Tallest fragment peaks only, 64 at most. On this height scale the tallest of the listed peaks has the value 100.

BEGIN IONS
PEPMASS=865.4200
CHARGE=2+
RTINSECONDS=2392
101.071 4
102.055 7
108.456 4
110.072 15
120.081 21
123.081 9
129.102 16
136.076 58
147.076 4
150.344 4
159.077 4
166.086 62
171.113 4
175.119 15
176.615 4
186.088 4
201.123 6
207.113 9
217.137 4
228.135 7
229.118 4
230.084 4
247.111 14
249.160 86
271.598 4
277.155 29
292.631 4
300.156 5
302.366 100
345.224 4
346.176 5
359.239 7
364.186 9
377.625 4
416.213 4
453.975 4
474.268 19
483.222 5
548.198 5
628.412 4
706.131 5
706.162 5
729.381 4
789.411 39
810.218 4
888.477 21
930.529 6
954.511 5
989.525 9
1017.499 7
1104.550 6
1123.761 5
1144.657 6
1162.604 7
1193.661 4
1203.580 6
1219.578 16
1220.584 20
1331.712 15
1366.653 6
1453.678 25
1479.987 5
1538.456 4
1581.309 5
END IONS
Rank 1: YISFDDTVTVDDIAR, probability 0.99
Calculated mass: 1728.8206 Da
Error: +2.8 ppm
Cleavages seen: 10 of 14
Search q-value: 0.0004
Precursor neutral mass: 1728.825 Da
Order taken from the database: Y1-I2, T9-D11, I13-A14
Peak assignments: 175.119 [y1]; 359.239 [y3]; 474.268 [y4]; 789.411 [y7]; 888.477 [y8]; 989.525 [y9]; 1104.550 [y10]; 1219.578 [y11]; 1366.653 [y12]; 1453.678 [y13]; 277.155 [b2]; 364.186 [b3]; 346.176 [b3-H2O]; 249.160 [a2]; 201.123 [internal IS]; 229.118 [internal DI]; 300.156 [internal DIA]; 120.081 [imm(F)]; 136.076 [imm(Y)]; 1220.584 [y11+i]

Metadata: Sample organism: Legionella pneumophila. Cleaved with trypsin. Tandem mass spectra were obtained on Q Exactive by means of HCD fragmentation.